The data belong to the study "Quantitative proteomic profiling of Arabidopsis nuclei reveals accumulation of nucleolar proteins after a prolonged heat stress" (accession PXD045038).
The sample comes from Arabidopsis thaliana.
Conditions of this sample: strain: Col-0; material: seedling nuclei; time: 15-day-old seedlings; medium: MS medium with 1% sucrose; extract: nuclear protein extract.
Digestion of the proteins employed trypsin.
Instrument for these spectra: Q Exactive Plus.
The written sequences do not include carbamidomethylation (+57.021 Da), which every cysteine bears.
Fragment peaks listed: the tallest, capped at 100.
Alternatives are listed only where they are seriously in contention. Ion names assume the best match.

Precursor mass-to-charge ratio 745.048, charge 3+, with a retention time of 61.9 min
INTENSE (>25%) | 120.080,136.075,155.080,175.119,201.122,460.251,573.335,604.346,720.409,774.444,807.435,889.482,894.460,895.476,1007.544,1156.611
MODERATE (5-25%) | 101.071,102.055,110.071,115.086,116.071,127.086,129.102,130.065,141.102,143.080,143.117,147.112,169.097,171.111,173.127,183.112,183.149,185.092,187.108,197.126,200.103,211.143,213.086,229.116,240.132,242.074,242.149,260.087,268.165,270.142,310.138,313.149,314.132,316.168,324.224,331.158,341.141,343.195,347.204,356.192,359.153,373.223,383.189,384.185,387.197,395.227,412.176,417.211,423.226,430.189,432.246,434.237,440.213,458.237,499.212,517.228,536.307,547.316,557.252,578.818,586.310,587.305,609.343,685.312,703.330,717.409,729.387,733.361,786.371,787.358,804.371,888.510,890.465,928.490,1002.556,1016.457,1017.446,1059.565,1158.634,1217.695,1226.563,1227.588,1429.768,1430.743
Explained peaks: 120.080 immonium F | 894.460 y8+ | 573.335 y5+ | 460.251 y4+ | 807.435 y7+ | 201.122 int(VT) | 1007.544 y9+ | 720.409 y6+ | 175.119 y1+ | 183.149 int(PL-CO) | 213.086 int(PD) | 211.143 int(PL) | 804.371 b9+ | 373.223 y3+ | 242.074 b3-H2O+ | 685.312 b8-H2O+ | 341.141 b4-H2O+ | 1016.457 b11+ | 786.371 b9-H2O+ | 173.127 int(VT-CO) | 1059.565 y21++ | 169.097 int(SV-H2O) | 260.087 b3+ | 1217.695 y11+ | 143.117 int(VA-CO) | 183.112 int(VT-H2O) | 187.108 int(SV) | 356.192 y3-NH3+ | 314.132 int(TPD) | 359.153 b4+ | 185.092 int(SP) | 171.111 int(VA) | 430.189 b5+ | 412.176 b5-H2O+ | 423.226 int(PDPL) | 609.343 y11++ | 1429.768 y13+ | 703.330 b8+ | 499.212 b6-H2O+ | 536.307 int(PDPLL) | 517.228 b6+ | 310.138 int(PDP) | 787.358 b9-NH3+
Sequences that fit:
1) N[Deamidated]GSVASSVTPDPLLSSFISPTR (0.98)
PTMs: deamidation on N1 | Formula: C97H157N25O35 | Theoretical neutral mass: 2232.1274 Da | Observed mass: 2232.122 Da | Residues the ladder does not order: G2-S3, S7-V8, P10-D11, P12-L13, P20-T21